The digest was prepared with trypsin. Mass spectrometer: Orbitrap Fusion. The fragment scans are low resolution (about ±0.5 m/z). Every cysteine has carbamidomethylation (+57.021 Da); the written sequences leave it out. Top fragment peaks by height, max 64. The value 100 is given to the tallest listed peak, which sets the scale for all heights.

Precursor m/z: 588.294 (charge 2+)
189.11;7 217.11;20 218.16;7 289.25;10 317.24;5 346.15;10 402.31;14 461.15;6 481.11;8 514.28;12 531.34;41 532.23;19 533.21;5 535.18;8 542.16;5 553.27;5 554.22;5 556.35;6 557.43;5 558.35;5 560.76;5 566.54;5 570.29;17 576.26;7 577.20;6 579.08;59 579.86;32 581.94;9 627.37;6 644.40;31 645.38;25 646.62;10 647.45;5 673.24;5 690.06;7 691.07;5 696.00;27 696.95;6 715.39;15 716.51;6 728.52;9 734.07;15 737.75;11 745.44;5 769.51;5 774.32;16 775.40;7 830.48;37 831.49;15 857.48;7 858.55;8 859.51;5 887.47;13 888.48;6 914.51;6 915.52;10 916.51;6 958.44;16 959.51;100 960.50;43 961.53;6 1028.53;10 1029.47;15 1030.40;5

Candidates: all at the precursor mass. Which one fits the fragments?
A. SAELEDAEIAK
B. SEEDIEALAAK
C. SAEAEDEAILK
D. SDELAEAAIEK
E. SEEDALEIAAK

Option E. b and y ions matched: 9 for A, 13 for B, 3 for C, 4 for D and 17 for E.

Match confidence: confident, 99%
Marked peaks: {"959.51": "y9", "579.08": "parent-H2O 2+", "960.50": "y9 iso1", "531.34": "y5", "830.48": "y8", "644.40": "y6", "217.11": "b2", "532.23": "b5", "774.32": "b7", "958.44": "b9", "715.39": "y7", "831.49": "y8 iso1", "1029.47": "b10", "402.31": "y4", "887.47": "b8", "514.28": "y5-NH3 or b5-H2O", "289.25": "y3", "346.15": "b3", "189.11": "a2", "775.40": "b7 iso1", "218.16": "y2", "461.15": "b4", "888.48": "b8 iso1", "716.51": "y7 iso1", "533.21": "b5 iso1", "1030.40": "b10 iso1"}